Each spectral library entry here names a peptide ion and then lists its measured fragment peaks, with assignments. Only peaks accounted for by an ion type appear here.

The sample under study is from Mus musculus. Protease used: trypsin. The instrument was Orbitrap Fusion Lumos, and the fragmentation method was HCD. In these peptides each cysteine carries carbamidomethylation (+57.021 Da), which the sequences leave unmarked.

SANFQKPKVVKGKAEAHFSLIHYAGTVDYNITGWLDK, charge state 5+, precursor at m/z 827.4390
159.07[8] (b(2))
159.09[11] (immonium W)
262.14[16] (y(2))
273.12[8] (b(3))
345.16[9] (TGW internal)
375.22[17] (y(3))
420.19[7] (b(4))
561.30[8] (y(4))
605.84[7] (b(11)-NH3(2+))
607.68[7] (b(17)(3+))
618.33[35] (y(5))
719.37[100] (y(6))
723.41[6] (b(20)(3+))
761.10[10] (b(21)(3+))
806.78[16] (b(22)(3+))
806.96[10] (b(15)(2+))
832.46[36] (y(7))
842.46[9] (b(16)(2+))
861.13[7] (b(23)(3+))
861.47[13] (b(23)(3+) iso1)
884.82[8] (b(24)(3+))
903.83[7] (b(25)(3+))
911.02[6] (b(17)(2+))
946.50[32] (y(8))
970.53[7] (b(27)(3+))
1008.89[62] (b(28)(3+))
1063.24[10] (b(29)(3+))
1092.55[7] (y(9)-NH3)
1101.26[21] (b(30)(3+))
1109.56[14] (y(9))
1141.14[16] (b(21)(2+))
1207.57[7] (y(10)-NH3)
1224.59[22] (y(10))
1323.65[6] (y(11))
1481.73[8] (y(13))
Match probability: 99%

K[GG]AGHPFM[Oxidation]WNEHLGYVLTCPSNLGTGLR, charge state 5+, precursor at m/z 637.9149
157.10[6] (PS-CO internal)
175.12[6] (y(1))
185.09[6] (PS internal)
281.12[7] (PSN-H2O internal)
299.13[10] (PSN internal)
345.22[7] (y(3))
446.27[12] (y(4))
449.24[9] (y(9)-NH3(2+))
457.76[17] (y(9)(2+))
485.28[5] (y(5)-H2O)
486.26[6] (y(5)-NH3)
503.29[100] (y(5))
508.26[16] (b(4))
545.92[8] (b(13)(3+))
546.25[9] (b(13)(3+) iso1)
600.27[35] (b(9)(2+))
616.37[33] (y(6))
633.30[24] (b(15)(3+))
704.68[5] (b(17)(3+))
713.39[5] (y(7)-NH3)
730.42[46] (y(7))
733.33[10] (b(11)(2+))
789.87[11] (b(12)(2+))
799.44[5] (y(8)-H2O)
800.42[9] (y(8)-NH3)
817.45[23] (y(8))
890.91[5] (b(14)-H2O(2+))
891.40[5] (b(14)-NH3(2+))
896.49[13] (y(9)-H2O)
897.48[26] (y(9)-NH3)
899.91[47] (b(14)(2+))
914.50[65] (y(9))
949.44[85] (b(15)(2+))
1005.98[30] (b(16)(2+))
1047.50[27] (b(17)-H2O(2+))
1056.51[11] (b(17)(2+))
Match probability: 99%